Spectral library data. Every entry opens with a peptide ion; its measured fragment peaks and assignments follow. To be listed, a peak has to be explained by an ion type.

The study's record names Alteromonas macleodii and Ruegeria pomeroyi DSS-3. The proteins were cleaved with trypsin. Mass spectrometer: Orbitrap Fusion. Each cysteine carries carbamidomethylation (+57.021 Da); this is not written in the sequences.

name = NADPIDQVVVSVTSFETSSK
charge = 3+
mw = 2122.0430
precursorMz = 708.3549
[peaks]
[158.092, 42] "a2"
[169.061, 28] "b2-NH3"
[186.088, 94] "b2"
[234.145, 13] "y2"
[276.134, 33] "y5^2+"
[301.114, 29] "b3"
[321.176, 20] "y3"
[326.170, 40] "DPI internal"
[343.160, 15] "DQV internal"
[422.225, 47] "y4"
[441.198, 63] "DPID internal"
[454.231, 37] "PIDQ internal"
[511.247, 13] "b5"
[551.268, 21] "y5"
[553.301, 33] "PIDQV internal"
[652.371, 24] "PIDQVV internal"
[698.333, 46] "y6"
[737.313, 15] "b7-NH3"
[754.337, 51] "b7"
[785.368, 45] "y7"
[853.404, 80] "b8"
[886.415, 100] "y8"
[952.475, 21] "b9"
[985.490, 31] "y9"
[1072.516, 69] "y10"
[1171.579, 42] "y11"
[1270.659, 19] "y12"
END
Posterior probability: 99%

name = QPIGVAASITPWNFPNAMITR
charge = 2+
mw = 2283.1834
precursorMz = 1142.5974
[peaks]
[159.091, 22] "imm. W"
[171.113, 6] "IG internal"
[175.119, 23] "y1"
[208.108, 22] "b2-H2O"
[226.118, 7] "b2"
[276.168, 9] "y2"
[322.176, 16] "b3-NH3"
[339.202, 16] "b3"
[378.212, 9] "b4-H2O"
[379.197, 48] "b4-NH3"
[477.283, 10] "b5-H2O"
[478.266, 72] "b5-NH3"
[498.267, 6] "ITPW internal"
[548.319, 10] "b6-H2O"
[549.303, 47] "b6-NH3"
[566.332, 6] "b6"
[620.341, 11] "b7-NH3"
[706.383, 8] "b8-H2O"
[802.426, 35] "y7"
[819.472, 7] "b9-H2O"
[920.512, 8] "b10-H2O"
[949.495, 16] "y8"
[1063.533, 9] "y9"
[1133.592, 86] "precursor-H2O^2+"
[1329.648, 8] "y11-NH3"
[1346.664, 100] "y11"
[1447.717, 61] "y12"
[1464.761, 8] "b14-H2O"
[1560.790, 29] "y13"
[1647.825, 42] "y14"
[1718.867, 34] "y15"
[1789.908, 42] "y16"
[1888.944, 6] "y17"
[1945.989, 13] "y18"
[2059.089, 14] "y19"
END
Posterior probability: 99%

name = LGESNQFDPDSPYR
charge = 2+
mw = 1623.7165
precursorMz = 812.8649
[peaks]
[171.113, 11] "b2"
[175.119, 17] "y1"
[187.071, 7] "GE internal"
[274.103, 5] "GES internal"
[300.154, 7] "b3"
[330.141, 6] "SNQ internal"
[418.207, 4] "y3-NH3"
[435.235, 16] "y3"
[484.203, 4] "b5-NH3"
[501.232, 7] "b5"
[522.267, 53] "y4"
[612.262, 6] "b6-NH3"
[717.322, 4] "y6-NH3"
[734.346, 100] "y6"
[849.372, 22] "y7"
[996.440, 29] "y8"
[1107.481, 7] "y9-NH3"
[1124.498, 10] "y9"
[1238.539, 7] "y10"
[1325.575, 9] "y11"
END
Posterior probability: 99%

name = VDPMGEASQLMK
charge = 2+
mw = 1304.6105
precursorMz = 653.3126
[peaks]
[185.092, 4] "DP-CO internal"
[187.072, 3] "GE internal"
[187.108, 13] "a2"
[201.106, 56] "PM-CO internal"
[213.087, 6] "DP internal"
[215.103, 13] "b2"
[216.098, 4] "SQ internal"
[229.100, 24] "PM internal"
[258.108, 4] "GEA internal"
[278.153, 14] "y2"
[286.121, 8] "PMG internal"
[287.135, 4] "ASQ internal"
[312.155, 7] "b3"
[318.112, 2] "MGE internal"
[329.182, 4] "SQL internal"
[344.125, 3] "DPM internal"
[345.138, 2] "GEAS internal"
[389.148, 2] "MGEA internal"
[391.237, 10] "y3"
[400.220, 4] "ASQL internal"
[415.164, 10] "PMGE internal"
[486.201, 5] "PMGEA internal"
[502.271, 2] "y4-NH3"
[519.298, 4] "y4"
[546.265, 50] "y10^2+"
[573.232, 2] "PMGEAS internal"
[606.328, 13] "y5"
[677.365, 22] "y6"
[700.297, 3] "b7"
[788.394, 2] "y7-H2O"
[806.408, 11] "y7"
[845.417, 4] "y8-H2O"
[846.410, 2] "y8-NH3"
[863.429, 100] "y8"
[994.469, 49] "y9"
[1091.521, 18] "y10"
[1206.546, 2] "y11"
END
Posterior probability: 99%

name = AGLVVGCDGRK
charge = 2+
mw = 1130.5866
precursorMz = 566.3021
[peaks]
[171.113, 6] "GL internal"
[171.149, 11] "VV-CO internal"
[199.144, 6] "VV internal"
[214.154, 4] "a3"
[242.149, 96] "b3"
[270.181, 7] "GLV internal"
[313.223, 31] "a4"
[341.218, 30] "b4"
[360.235, 23] "y3"
[396.192, 13] "y7^2+"
[445.729, 17] "y8^2+"
[457.251, 4] "y4-H2O"
[475.263, 9] "y4"
[635.290, 11] "y5"
[675.290, 6] "y6-NH3"
[692.314, 96] "y6"
[791.382, 100] "y7"
[890.454, 21] "y8"
END
Posterior probability: 99%